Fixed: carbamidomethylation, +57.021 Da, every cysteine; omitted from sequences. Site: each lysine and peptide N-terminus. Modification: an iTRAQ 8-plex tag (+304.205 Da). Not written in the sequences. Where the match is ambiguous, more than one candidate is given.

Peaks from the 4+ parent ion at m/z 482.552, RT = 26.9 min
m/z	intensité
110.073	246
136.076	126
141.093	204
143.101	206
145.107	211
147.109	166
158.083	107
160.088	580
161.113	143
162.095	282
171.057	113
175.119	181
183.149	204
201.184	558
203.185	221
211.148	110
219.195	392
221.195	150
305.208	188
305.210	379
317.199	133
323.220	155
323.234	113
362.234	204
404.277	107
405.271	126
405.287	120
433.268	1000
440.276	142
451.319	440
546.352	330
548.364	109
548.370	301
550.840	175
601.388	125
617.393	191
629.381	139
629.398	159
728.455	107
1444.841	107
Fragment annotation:
  175.119 y1+
  550.840 y7++
  362.234 b1+
  433.268 b2+
  629.398 b4+
  728.455 b5+
  405.271 a2+
  305.210 cleaved tag
Best hit: GAPVVVPELGKPR
Estimated confidence: very strong
Alternatives: n/a
Modifications: only the fixed ones | Monoisotopic mass: 1926.1876 Da | Intensity explained: 26% | Bond coverage: 6 of 12 | Observed mass: 1926.179 Da

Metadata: Source organism: Mus musculus. Protease: trypsin. Instrument | TripleTOF 5600.